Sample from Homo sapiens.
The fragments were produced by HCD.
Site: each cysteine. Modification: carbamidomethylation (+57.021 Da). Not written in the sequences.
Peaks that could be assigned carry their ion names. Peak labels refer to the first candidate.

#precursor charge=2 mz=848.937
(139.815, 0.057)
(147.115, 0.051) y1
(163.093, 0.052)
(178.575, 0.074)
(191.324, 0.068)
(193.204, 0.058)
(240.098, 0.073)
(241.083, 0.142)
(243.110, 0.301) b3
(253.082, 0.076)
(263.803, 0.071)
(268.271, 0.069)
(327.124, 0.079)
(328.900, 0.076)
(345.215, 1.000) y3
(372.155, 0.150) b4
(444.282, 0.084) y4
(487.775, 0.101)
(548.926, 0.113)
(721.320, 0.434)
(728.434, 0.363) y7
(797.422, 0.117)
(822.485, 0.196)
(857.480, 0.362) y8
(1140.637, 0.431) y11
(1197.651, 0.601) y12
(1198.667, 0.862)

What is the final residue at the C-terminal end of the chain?
Lysine, written K.

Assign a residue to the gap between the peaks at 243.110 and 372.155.
The distance between the peaks is 129.045, which fits the residue mass of glutamate (E), 129.043.

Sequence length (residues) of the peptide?
Residues: 17.

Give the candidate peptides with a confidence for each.
GGQEQGPSVEGLNVPTK (0.99)

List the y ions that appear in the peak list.
y1, y3, y4, y7, y8, y11 and y12.

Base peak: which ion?
At m/z 345.215 the ion is y3, which denotes the last 3 residues (PTK), charge 1+.

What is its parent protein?
ADP-ribosylation factor GTPase-activating protein 3 (ARFGAP3, Q9NP61), residues 189 to 205.

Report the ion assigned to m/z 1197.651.
The annotation at m/z 1197.651 is y12, which stands for the last 12 residues (GPSVEGLNVPTK), charge 1+.